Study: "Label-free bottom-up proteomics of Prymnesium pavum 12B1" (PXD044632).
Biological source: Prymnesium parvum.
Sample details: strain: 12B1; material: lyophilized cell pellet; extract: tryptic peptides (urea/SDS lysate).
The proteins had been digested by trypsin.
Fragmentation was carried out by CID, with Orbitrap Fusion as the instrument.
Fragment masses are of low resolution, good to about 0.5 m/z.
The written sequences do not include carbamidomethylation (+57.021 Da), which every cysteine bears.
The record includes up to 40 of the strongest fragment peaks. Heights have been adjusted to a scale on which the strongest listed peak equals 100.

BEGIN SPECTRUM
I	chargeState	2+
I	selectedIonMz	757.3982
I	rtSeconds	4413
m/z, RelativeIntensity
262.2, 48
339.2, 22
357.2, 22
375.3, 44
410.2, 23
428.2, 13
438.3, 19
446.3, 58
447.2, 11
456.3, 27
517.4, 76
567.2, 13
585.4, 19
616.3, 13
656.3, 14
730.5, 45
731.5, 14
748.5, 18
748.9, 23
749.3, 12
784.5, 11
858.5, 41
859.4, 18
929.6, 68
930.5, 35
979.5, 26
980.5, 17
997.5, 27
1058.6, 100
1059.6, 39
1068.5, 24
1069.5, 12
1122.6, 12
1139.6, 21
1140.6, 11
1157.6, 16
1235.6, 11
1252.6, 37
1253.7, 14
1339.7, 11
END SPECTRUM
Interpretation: ELNVEAQNVAALSR
Match probability: 0.99
Modified residues: none
Chemical formula: C63H108N20O23
Calculated monoisotopic mass: 1512.7896 Da
Cleavages seen: 11 of 13
Source protein: Uncharacterized protein (AB1Y20_006965, A0AB34J1V7)
Species: Prymnesium parvum
Precursor neutral mass: 1512.782 Da
Fragment annotation: {"1058.6": "y(10)", "517.4": "y(5)", "929.6": "y(9)", "446.3": "y(4)", "262.2": "y(2)", "730.5": "y(7)", "375.3": "y(3)", "858.5": "y(8)", "1059.6": "y(10) 13C", "1252.6": "b(12)", "930.5": "y(9) 13C", "456.3": "b(4)", "997.5": "b(9)", "979.5": "b(9)-H2O", "1068.5": "b(10)", "357.2": "b(3)", "339.2": "b(3)-H2O", "1139.6": "b(11)", "585.4": "b(5)", "438.3": "b(4)-H2O", "748.5": "prec-H2O++", "859.4": "y(8) 13C", "1157.6": "y(11)", "656.3": "b(6)", "731.5": "y(7) 13C", "428.2": "a(4) or y(4)-H2O", "616.3": "y(6)", "567.2": "b(5)-H2O", "1122.6": "b(11)-NH3", "1069.5": "b(10) 13C", "784.5": "b(7)", "447.2": "y(4) 13C", "1235.6": "b(12)-NH3", "1339.7": "b(13)"}